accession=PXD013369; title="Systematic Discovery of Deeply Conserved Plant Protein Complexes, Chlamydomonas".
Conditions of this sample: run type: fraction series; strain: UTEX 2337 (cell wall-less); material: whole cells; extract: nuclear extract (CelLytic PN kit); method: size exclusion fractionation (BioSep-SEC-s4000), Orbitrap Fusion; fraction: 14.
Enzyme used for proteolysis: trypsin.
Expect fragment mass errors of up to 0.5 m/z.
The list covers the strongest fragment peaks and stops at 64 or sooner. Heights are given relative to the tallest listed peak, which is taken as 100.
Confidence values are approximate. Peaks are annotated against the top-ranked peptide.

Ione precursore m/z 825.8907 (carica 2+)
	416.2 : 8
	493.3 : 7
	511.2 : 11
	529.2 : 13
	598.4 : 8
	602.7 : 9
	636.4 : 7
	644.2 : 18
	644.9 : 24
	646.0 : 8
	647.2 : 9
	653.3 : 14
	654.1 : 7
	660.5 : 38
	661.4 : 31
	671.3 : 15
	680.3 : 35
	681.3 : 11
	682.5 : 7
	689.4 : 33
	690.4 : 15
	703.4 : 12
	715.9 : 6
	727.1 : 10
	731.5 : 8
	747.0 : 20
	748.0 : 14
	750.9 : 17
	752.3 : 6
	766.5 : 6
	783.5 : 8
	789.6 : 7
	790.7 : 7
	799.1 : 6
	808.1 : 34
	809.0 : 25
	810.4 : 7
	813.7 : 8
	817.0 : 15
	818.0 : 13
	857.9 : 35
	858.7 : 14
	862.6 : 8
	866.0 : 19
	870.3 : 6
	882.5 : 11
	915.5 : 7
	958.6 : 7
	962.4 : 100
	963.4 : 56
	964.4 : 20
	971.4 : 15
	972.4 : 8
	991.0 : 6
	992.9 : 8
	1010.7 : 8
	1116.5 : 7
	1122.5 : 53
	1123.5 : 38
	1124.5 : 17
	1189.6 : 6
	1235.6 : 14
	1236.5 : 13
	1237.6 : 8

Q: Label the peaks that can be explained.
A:
416.2: b5
511.2: b6-H2O
529.2: b6
671.3: b7-H2O
680.3: y5
681.3: y5 M+1
689.4: b7
690.4: b7 M+1
703.4: y12^2
747.0: y13^2
817.0: prec-H2O^2
882.5: b9-H2O
962.4: y8
963.4: y8 M+1
971.4: b10
972.4: b10 M+1
1122.5: y9
1123.5: y9 M+1
1235.6: y10
1236.5: y10 M+1

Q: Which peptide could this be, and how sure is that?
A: ASSGLLC(+57.02)PNAPNMYR 99%

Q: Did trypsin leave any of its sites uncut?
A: None were missed.

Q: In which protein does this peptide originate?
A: Peptidase M11 gametolysin domain-containing protein (CHLRE_09g393700v5, A8IZV1), residues 434 to 448.